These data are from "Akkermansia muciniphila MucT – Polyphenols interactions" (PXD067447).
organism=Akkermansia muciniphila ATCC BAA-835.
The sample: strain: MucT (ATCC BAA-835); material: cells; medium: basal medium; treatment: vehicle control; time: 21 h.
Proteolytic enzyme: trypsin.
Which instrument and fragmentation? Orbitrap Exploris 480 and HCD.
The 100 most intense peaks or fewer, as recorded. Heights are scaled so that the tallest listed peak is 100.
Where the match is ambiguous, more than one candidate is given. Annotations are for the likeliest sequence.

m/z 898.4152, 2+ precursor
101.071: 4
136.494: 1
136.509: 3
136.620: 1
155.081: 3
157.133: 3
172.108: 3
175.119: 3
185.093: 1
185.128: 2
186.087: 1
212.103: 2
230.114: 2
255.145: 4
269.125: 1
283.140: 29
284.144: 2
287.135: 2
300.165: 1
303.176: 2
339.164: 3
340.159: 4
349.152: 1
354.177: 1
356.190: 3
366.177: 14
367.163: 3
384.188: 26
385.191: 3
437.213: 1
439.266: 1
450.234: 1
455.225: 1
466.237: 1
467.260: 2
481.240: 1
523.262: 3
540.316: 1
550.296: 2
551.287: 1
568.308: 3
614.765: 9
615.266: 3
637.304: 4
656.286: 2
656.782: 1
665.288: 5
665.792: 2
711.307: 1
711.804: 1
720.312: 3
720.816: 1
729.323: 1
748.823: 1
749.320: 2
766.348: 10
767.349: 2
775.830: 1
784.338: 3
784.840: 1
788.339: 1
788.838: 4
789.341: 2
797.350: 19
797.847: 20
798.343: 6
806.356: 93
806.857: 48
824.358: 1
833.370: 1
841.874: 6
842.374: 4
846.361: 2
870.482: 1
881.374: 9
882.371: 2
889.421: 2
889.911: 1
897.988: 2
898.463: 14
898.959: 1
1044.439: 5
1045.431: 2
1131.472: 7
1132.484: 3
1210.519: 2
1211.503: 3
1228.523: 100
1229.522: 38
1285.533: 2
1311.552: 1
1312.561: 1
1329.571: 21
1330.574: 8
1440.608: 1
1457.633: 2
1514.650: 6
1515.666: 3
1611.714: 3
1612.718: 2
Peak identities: imm. Q 101.071, int. PG 155.081, a2 157.133, y1 175.119, int. PS 185.093, b2 185.128, int. GQ 186.087, int. QT-H2O 212.103, int. QT 230.114, int. GQT-H2O 269.125, int. PGQ 283.140, int. PGQ isotope 284.144, int. GQT 287.135, y2 303.176, int. GYQ 349.152, int. APGQ 354.177, int. PGQT 384.188, int. PGQT isotope 385.191, a5 439.266, b5-NH3 450.234, y3 466.237, b5 467.260, int. PGQTP 481.240, y4 523.262, a6 540.316, b6-H2O 550.296, b6-NH3 551.287, b6 568.308, y10++ 614.765, y10++ isotope 615.266, y5 637.304, y11-H2O++ 656.286, y11-H2O++ isotope 656.782, y11++ 665.288, y11++ isotope 665.792, y12-H2O++ 720.312, y12-H2O++ isotope 720.816, y12++ 729.323, y13-H2O++ 748.823, y6-NH3 749.320, y6 766.348, y6 isotope 767.349, y14-H2O++ 797.350, y14-NH3++ 797.847, y14-NH3++ isotope 798.343, y14++ 806.356, y14++ isotope 806.857, y15++ 841.874, y15++ isotope 842.374, y7 881.374, y7 isotope 882.371, y8 1044.439, y9 1131.472, y9 isotope 1132.484, y10-H2O 1210.519, y10-NH3 1211.503, y10 1228.523, y10 isotope 1229.522, y11-H2O 1311.552, y11-H2O isotope 1312.561, y11 1329.571, y11 isotope 1330.574, y12-NH3 1440.608, y12 1457.633, y13 1514.650, y13 isotope 1515.666, y14 1611.714, y14 isotope 1612.718
Sequences that fit:
- LAPGQTPSYDENGYQR	99%
PTMs: none | Backbone bonds with an ion: 15 of 15 | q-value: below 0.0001 | Protein: Ferredoxin (Amuc_1611, B2ULY7) | Species: Akkermansia muciniphila | Precursor neutral mass: 1794.816 Da